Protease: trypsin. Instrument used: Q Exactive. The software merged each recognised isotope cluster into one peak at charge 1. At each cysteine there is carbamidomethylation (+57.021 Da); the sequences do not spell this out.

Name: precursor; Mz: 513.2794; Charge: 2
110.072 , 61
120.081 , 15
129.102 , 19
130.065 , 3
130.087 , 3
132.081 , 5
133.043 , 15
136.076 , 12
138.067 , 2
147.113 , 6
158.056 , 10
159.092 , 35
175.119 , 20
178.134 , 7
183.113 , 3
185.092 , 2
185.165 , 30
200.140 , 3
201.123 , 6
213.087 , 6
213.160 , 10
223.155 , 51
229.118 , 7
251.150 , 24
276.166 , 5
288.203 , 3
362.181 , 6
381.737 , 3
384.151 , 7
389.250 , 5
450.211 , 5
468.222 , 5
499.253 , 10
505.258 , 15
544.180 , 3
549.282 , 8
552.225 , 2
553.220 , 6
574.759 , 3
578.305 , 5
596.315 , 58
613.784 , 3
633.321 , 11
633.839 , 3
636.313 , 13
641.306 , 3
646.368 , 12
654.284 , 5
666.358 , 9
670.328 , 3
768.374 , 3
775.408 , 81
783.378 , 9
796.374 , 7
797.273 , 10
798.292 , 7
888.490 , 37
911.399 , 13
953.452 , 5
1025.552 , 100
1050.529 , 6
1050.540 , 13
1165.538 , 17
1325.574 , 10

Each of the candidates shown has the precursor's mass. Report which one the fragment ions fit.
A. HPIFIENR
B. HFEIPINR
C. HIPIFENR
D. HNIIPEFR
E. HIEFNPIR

E, peptide HIEFNPIR.

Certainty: 99%
Interpreted peaks:
immonium H 110.07
immonium F 120.08
y1 175.12
a2 223.16
b2 251.15
y2 288.20
b3-H2O 362.18
b5 641.31
y5 646.37
y6 775.41
y7 888.49
precursor 1025.55